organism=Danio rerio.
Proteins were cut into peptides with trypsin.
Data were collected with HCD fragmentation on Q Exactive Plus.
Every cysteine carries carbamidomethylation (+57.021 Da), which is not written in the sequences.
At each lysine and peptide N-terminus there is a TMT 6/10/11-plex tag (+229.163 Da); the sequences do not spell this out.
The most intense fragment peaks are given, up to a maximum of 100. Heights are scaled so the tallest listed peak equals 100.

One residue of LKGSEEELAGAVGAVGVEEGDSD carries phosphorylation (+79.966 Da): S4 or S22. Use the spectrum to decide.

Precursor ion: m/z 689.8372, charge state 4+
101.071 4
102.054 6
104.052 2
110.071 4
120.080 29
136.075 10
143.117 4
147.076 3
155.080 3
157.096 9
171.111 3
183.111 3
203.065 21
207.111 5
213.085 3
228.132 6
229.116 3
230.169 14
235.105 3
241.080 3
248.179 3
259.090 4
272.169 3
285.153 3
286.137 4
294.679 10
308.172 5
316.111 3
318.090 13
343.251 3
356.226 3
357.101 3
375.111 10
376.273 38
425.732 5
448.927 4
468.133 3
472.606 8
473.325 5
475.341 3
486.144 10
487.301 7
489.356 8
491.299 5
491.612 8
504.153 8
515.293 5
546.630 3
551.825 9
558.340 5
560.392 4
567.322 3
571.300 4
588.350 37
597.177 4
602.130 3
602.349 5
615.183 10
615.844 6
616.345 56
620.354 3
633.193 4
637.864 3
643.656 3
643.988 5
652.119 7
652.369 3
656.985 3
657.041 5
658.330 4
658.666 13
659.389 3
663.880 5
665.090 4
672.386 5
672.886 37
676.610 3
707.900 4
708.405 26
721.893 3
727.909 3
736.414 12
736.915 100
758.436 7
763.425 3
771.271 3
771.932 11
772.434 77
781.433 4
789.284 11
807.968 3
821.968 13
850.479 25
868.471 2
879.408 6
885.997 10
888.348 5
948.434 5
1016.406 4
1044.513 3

There is a fit between b7++ at 616.345, b10++ at 736.915 and b11++ at 772.434 and S22, and none between b7++ at 616.345, b10++ at 736.915 and b11++ at 772.434 and S4. So it is S22: LKGSEEELAGAVGAVGVEEGDS[+79.9663]D.

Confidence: 0.99
Fragment ions: y5+ = 602.130 | b1+ +L = 343.251 | b5++ = 487.301 | b6++ +E = 551.825 | b7++ +E = 616.345 | b8++ +L = 672.886 | b9++ +A = 708.405 | b10++ +G = 736.915 | b11++ +A = 772.434 | b12++ +V = 821.968 | b13++ +G = 850.479 | b14++ +A = 885.997 | y2-H3PO4+ = 203.065 | y3-H3PO4+ = 318.090 | y4-H3PO4+ = 375.111 | y5-H3PO4+ = 504.153 | y6-H3PO4+ = 633.193 | y8-H3PO4+ = 789.284 | y9-H3PO4+ = 888.348 | y11-H3PO4+ = 1016.406 | b8-H2O++ = 663.880 | b10-H2O++ = 727.909 | b11-H2O++ = 763.425 | internal AV-CO = 143.117 | internal VG = 157.096 | internal AV = 171.111 | internal GAV = 228.132 | internal VE = 229.116 | internal EE-H2O = 241.080 | internal EE = 259.090 | internal GAVG = 285.153 | internal GVE = 286.137 | internal EEG = 316.111 | E immonium = 102.054 | cleaved tag = 230.169